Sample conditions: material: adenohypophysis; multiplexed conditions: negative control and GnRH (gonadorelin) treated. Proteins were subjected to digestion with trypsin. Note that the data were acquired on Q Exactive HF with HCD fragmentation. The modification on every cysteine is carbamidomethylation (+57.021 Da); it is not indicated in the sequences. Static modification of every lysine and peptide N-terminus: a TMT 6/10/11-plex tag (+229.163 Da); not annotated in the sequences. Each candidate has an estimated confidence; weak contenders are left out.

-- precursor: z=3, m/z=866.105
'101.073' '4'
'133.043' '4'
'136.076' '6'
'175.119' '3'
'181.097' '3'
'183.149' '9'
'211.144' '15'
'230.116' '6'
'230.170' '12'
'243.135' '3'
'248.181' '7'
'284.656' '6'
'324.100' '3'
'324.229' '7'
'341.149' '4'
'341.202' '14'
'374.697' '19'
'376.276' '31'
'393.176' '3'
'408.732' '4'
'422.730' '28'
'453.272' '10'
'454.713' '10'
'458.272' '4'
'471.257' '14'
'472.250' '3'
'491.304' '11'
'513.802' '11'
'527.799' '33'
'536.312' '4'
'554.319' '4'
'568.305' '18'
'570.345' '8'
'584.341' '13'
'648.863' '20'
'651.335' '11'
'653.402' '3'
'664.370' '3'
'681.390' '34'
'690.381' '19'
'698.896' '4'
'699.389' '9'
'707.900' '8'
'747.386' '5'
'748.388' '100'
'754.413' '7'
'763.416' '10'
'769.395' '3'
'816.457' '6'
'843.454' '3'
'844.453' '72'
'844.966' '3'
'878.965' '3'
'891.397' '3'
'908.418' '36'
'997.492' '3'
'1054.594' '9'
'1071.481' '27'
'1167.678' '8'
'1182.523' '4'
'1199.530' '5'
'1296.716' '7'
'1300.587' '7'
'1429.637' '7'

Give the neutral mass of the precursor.
Take the m/z, subtract 1.00728, multiply what remains by 3, and you get 2595.293 Da.

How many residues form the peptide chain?
17 residues long.

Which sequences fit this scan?
1. NSHLYPLIETQYCPCDK [99%]

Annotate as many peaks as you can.
748.39: y4, 844.45: b5, 908.42: y5, 681.39: b4, 527.80: b7 2+, 376.28: y1, 422.73: b5 2+, 1071.48: y6, 648.86: b9 2+, 374.70: y4 2+, 690.38: b10-H2O 2+, 568.31: b3, 211.14: int PL, 341.20: b4 2+, 471.26: b6 2+, 584.34: b8 2+, 230.17: cleaved tag, 651.34: y3, 491.30: y2, 763.42: b11 2+, 454.71: y5 2+, 453.27: int PLIE, 183.15: int PL-CO, 699.39: b10 2+, 1054.59: b7, 1167.68: b8, 754.41: b11-H2O 2+, 324.23: int PLI, 1300.59: y8, 1296.72: b9, 1429.64: y9, 816.46: a5, 136.08: imm Y, 284.66: b3 2+, 230.12: int TQ, 1182.52: y7-NH3, 133.04: imm C(cam), 554.32: int PLIET, 891.40: y5-NH3, 243.14: int IE, 324.10: int YC, 664.37: b4-NH3, 393.18: int TQY

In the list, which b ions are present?
b3, b4, b5, b6, b7, b8, b9, b10 and b11.

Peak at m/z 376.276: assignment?
Peak at m/z 376.276, assigned y1: the last residue (K), charge 1+.

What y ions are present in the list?
y1, y2, y3, y4, y5, y6, y8 and y9.

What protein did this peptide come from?
Thrombospondin type-1 domain-containing protein 7A (Thsd7a, F1MA97), residues 933 to 949.